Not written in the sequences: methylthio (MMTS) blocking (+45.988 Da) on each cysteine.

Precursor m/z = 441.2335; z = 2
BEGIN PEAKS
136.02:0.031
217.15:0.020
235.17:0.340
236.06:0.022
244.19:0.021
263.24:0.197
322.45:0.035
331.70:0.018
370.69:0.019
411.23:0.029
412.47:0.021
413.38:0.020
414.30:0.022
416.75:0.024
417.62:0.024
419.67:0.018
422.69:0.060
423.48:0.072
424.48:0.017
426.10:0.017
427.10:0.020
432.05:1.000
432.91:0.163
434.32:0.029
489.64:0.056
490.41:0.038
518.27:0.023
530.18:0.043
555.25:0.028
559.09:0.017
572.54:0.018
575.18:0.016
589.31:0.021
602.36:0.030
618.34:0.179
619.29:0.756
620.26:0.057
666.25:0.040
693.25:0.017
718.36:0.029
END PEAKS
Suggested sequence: YVTEIEK
Confidence: strong, 85%
Other possibilities: nothing close
Modifications: none | Molecular formula: C40H64N8O14 | Error: -2.0 ppm | Explained intensity: 67% | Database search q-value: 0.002 | From protein: Proteasome subunit alpha type-7-1 (BEMITA_LOCUS1735, A0A9N9ZYS4) | Position in protein: 287-293 | Taxon: Bemisia tabaci | Measured neutral mass: 880.452 Da | Order not fixed by the main ion series: E4-K7
Peak identities:
* 235.17 = a2
* 263.24 = b2
* 432.05 = precursor-H2O 2+
* 518.27 = y4
* 602.36 = y5-NH3
* 619.29 = y5
* 620.26 = y5 13C
* 718.36 = y6

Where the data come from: Taxonomy: Bemisia tabaci. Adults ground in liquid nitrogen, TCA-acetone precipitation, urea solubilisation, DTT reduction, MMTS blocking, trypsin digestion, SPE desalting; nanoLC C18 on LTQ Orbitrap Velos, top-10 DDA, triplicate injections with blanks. Sample details: material: whole adult insects; medium: cotton seedlings. The digesting enzyme was trypsin. MS/MS acquired on LTQ Orbitrap Velos. Fragment tolerance: 0.5 m/z.